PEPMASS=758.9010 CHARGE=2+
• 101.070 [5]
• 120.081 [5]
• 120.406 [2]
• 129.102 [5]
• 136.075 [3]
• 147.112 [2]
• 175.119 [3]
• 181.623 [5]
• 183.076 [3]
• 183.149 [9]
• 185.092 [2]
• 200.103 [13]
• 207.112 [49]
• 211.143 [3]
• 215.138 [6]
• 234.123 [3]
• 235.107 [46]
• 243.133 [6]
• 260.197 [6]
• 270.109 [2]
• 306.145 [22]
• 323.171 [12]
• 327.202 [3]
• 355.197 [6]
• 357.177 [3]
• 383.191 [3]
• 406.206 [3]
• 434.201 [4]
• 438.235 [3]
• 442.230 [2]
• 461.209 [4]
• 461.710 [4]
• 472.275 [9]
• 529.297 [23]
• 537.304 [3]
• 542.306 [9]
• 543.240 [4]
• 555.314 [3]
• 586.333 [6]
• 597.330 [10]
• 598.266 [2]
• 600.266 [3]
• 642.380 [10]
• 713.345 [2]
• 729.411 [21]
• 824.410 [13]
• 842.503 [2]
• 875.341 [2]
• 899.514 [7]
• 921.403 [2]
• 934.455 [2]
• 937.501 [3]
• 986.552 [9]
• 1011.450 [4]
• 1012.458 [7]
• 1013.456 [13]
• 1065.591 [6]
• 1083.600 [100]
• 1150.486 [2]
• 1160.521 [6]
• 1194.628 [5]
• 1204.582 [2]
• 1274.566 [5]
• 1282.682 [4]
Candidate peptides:
  SFAQPSGISLGPDLK | confident
PTMs: none
Monoisotopic mass: 1515.7933 Da
Precursor error: -3.9 ppm
Cleavages seen: 12 of 14
Cleavage: one end was not made by the enzyme
Order not shown by the fragments: S1-F2, P12-D13
Peak assignments: 101.070 immonium Q, 120.081 immonium F, 129.102 y1-H2O, 147.112 y1, 185.092 int PS, 200.103 int AQ, 207.112 a2, 235.107 b2, 260.197 y2, 270.109 int GPD, 306.145 b3, 355.197 int PSGI, 383.191 int LGPD, 406.206 a4, 434.201 b4, 442.230 int PSGIS, 472.275 y4, 529.297 y5, 542.306 y11++, 555.314 int PSGISL, 597.330 y12-H2O++, 600.266 b6-H2O, 642.380 y6, 729.411 y7, 842.503 y8, 899.514 y9, 986.552 y10, 1065.591 y11-H2O, 1083.600 y11, 1194.628 y12-NH3, 1282.682 y13

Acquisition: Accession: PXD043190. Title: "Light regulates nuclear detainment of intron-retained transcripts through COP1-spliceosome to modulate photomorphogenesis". In terms of species, the sample is from Arabidopsis thaliana. Proteins were cut into peptides with trypsin. Which instrument and fragmentation? Orbitrap Fusion and HCD.